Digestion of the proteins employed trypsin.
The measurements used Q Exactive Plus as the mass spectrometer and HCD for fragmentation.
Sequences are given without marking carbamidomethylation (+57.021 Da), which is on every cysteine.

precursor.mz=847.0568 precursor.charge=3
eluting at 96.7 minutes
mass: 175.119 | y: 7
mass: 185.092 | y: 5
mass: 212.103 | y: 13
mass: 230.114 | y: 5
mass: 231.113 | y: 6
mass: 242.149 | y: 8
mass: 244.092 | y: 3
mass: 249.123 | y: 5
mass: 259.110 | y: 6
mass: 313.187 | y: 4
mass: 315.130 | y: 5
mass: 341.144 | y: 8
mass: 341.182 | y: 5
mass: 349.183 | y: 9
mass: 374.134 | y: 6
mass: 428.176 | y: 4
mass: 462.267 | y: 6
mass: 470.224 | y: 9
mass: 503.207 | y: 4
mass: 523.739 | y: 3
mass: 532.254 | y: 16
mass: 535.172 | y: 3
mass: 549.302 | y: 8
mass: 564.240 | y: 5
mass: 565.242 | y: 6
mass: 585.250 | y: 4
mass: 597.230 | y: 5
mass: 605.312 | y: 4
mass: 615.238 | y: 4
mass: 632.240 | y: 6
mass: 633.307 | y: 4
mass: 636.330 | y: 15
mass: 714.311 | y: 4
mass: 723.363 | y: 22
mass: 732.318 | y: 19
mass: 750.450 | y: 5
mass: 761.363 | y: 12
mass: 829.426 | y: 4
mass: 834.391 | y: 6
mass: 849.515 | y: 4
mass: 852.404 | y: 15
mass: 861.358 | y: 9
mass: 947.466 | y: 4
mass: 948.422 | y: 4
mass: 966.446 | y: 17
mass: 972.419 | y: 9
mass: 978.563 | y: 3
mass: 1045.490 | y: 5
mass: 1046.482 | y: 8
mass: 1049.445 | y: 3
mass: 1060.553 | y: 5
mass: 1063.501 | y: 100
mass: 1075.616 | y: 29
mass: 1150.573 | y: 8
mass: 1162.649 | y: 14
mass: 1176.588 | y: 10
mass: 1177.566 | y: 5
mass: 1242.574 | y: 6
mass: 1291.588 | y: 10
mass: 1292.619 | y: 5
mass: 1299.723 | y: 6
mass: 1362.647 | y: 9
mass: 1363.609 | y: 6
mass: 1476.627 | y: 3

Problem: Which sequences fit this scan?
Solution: EFDPSGVESTQADLPNESSSLSSR
Estimated probability: 99%
Next best: -

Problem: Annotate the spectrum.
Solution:
175.12  y1
185.09  int(PS)
212.10  int(PN)
230.11  int(TQ)
244.09  int(NE)
249.12  a2
259.11  b2-H2O
315.13  int(QAD)
341.14  int(PNE)
341.18  int(PSGV)
349.18  y3
374.13  b3-H2O
428.18  int(PNES)
462.27  y4
470.22  int(PSGVE)
523.74  y10-NH3^2
532.25  y10^2
549.30  y5
615.24  b6-H2O
636.33  y6
714.31  b7-H2O
723.36  y7
732.32  b7
834.39  y8-H2O
852.40  y8
861.36  b8
966.45  y9
1045.49  y10-H2O
1046.48  y10-NH3
1049.45  b10
1063.50  y10
1176.59  y11
1362.65  y13
Likely also present: IQTDTCHSTVVHSPEVYSVIIR (3+), giving b2 242.15, y6 750.45, y7 849.52, y8 978.56, y9 1075.62, y10 1162.65, b11 1242.57